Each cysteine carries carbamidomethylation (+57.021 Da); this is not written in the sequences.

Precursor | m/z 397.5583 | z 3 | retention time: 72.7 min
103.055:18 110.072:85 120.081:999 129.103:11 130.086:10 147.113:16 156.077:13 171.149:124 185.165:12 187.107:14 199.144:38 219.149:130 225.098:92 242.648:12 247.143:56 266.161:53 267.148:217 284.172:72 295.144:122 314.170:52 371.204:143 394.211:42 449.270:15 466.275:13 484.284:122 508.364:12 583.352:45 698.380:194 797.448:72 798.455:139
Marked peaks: 147.113 (y1); 284.172 (y2); 371.204 (y3); 484.284 (y4); 242.648 (y4++); 583.352 (y5); 698.380 (y6); 797.448 (y7); 295.144 (b2); 394.211 (b3); 129.103 (y1-H2O); 130.086 (y1-NH3); 266.161 (y2-H2O); 466.275 (y4-H2O); 267.148 (a2); 171.149 (internal VV-CO); 199.144 (internal VV); 219.149 (internal FV-CO); 225.098 (internal SH); 247.143 (internal FV); 314.170 (internal VVD); 110.072 (immonium H); 120.081 (immonium F)
Sequence: FFVVDVLSHK - very strong
Modified residues: none | Formula: C58H87N13O14 | Monoisotopic mass: 1189.6495 Da | Intensity explained: 92% | Bond coverage: 8 of 9 | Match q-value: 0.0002 | Source protein: MIP05510p (CG12973, Q9VP43) | Position in protein: 1424-1433 | Protein's organism: Drosophila melanogaster | Residues the ladder does not order: none

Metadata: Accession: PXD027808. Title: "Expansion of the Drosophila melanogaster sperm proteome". The sample under study is from Drosophila melanogaster. Recorded for this sample: strain: w1118; material: sperm from seminal vesicles; time: 7 days old; medium: cornmeal medium. The proteins underwent trypsin digestion. MS instrument: Q Exactive.